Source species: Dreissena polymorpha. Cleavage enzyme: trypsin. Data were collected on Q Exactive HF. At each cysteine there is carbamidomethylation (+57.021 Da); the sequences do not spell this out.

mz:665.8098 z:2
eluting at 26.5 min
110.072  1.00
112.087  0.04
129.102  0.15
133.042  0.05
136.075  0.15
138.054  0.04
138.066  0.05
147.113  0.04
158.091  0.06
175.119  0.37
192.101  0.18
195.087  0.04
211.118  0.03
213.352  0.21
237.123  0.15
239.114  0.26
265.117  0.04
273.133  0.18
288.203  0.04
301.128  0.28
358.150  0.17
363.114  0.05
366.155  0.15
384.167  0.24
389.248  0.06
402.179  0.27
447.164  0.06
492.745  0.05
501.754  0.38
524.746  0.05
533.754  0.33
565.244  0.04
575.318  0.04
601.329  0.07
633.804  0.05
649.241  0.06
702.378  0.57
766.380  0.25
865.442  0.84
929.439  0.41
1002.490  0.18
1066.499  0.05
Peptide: YTHYTM[Oxidation]ETLR, 0.99
Formula: C58H87N15O19S; Calculated monoisotopic mass: 1329.6023 Da; Precursor error: +2.0 ppm; Share of listed intensity explained: 80%; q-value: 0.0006; Protein match: F-actin cross-linking protein (DPMN_090261, A0A9D4KXE1); Measured neutral mass: 1329.605 Da
Identified fragments: 110.072 (imm(H)), 112.087 (imm(R-NH3)), 136.075 (imm(Y)), 158.091 (y(1)-NH3+), 175.119 (y(1)+), 211.118 (int. TH-CO), 237.123 (a(2)+), 239.114 (int. TH), 265.117 (b(2)+), 273.133 (int. HY-CO), 288.203 (y(2)+), 301.128 (int. HY), 384.167 (b(3)-H2O+), 389.248 (y(3)+), 402.179 (b(3)+), 501.754 (y(8)-CH4SO++), 524.746 (y(8)-H2O++), 533.754 (y(8)++), 565.244 (b(4)+), 601.329 (y(5)-CH4SO+), 702.378 (y(6)-CH4SO+), 766.380 (y(6)+), 865.442 (y(7)-CH4SO+), 929.439 (y(7)+), 1066.499 (y(8)+)